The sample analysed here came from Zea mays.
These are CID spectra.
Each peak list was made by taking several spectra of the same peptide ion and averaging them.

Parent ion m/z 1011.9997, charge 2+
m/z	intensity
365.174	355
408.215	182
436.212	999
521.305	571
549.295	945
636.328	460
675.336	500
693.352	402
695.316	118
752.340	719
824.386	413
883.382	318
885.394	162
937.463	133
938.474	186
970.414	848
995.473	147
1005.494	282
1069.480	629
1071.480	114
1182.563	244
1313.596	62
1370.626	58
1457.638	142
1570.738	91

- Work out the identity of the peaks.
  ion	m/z
y5	695.316
y6	752.340
y7	883.382
y8	970.414
y9	1069.480
y10	1182.563
y11	1313.596
y12	1370.626
y13	1457.638
y14	1570.738
b4-17	365.174
b5-17	436.212
b6-17	549.295
b7-17	636.328
b8-17	693.352
b9-17	824.386
b10-17	937.463

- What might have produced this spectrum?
  QPVGAISGMIVSMGFNC[+57.0215]VR (prob. 99%)

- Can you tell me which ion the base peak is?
  For m/z 436.212, the assignment is b5-17: the first 5 residues (QPVGA), charge 1+ after loss of ammonia.

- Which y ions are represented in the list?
  y5, y6, y7, y8, y9, y10, y11, y12, y13 and y14.

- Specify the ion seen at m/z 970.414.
  m/z 970.414 is y8: the last 8 residues (SMGFNCVR), charge 1+.